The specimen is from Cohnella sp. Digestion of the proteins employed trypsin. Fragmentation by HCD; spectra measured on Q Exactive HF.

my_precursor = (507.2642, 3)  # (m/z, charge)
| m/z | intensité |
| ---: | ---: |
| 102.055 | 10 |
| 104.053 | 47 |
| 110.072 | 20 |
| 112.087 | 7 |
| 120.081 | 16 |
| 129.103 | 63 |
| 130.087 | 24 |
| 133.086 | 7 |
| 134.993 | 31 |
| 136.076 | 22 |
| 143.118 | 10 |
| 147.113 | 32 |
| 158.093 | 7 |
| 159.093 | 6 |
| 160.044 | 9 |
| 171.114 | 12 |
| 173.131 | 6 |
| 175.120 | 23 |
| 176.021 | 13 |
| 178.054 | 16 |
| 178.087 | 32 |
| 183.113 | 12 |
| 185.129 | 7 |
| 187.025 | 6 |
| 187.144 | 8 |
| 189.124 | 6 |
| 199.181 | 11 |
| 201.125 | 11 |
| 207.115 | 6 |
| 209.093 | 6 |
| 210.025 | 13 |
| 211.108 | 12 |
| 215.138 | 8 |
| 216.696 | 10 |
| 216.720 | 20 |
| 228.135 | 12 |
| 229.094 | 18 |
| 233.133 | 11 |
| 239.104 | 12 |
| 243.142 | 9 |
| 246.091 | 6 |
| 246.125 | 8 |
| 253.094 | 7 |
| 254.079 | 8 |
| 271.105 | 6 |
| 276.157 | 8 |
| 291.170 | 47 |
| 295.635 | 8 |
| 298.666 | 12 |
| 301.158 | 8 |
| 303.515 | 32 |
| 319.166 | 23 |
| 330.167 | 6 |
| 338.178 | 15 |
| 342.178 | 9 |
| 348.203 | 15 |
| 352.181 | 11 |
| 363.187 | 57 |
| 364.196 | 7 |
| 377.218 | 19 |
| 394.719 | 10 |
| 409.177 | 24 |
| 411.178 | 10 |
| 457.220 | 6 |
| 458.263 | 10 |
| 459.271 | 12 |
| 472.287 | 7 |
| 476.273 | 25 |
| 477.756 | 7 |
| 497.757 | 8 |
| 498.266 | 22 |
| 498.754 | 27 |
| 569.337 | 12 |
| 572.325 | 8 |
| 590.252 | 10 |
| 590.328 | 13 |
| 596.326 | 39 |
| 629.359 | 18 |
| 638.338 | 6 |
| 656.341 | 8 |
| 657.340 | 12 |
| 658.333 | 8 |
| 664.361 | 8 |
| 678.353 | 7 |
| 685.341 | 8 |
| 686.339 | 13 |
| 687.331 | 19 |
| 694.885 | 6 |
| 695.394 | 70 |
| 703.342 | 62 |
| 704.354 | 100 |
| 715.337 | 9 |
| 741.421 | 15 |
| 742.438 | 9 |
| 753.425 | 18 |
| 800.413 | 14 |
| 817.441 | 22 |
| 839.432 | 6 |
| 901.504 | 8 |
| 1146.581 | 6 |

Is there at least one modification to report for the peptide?
No reportable modification.

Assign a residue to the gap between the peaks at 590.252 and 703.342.
Peak-to-peak difference 113.090; matches leucine or isoleucine (L/I), residue mass 113.084.

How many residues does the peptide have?
Residue count: 13.

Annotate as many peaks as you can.
102.06: immonium E | 104.05: immonium M | 129.10: y1-H2O+ | 130.09: y1-NH3+ | 147.11: y1+ | 246.09: b2+ | 276.16: y2+ | 295.64: b5++ | 330.17: int. TDL | 342.18: int. INN | 352.18: b6++ | 363.19: y3+ | 457.22: b4-H2O+ | 458.26: y4-H2O+ | 476.27: y4+ | 590.25: b5+ | 685.34: b6-H2O+ | 686.34: y6-H2O+ | 687.33: b12++ | 694.89: y12++ | 703.34: b6+ | 704.35: y6+ | 800.41: y7-NH3+ | 817.44: y7+ | 1146.58: y10+

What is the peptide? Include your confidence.
MNKTDLINNISEK
Confidence: 0.99
Alternatives: none

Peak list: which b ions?
b2, b5, b6 and b12.

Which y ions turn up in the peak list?
y1, y2, y3, y4, y6, y7, y10 and y12.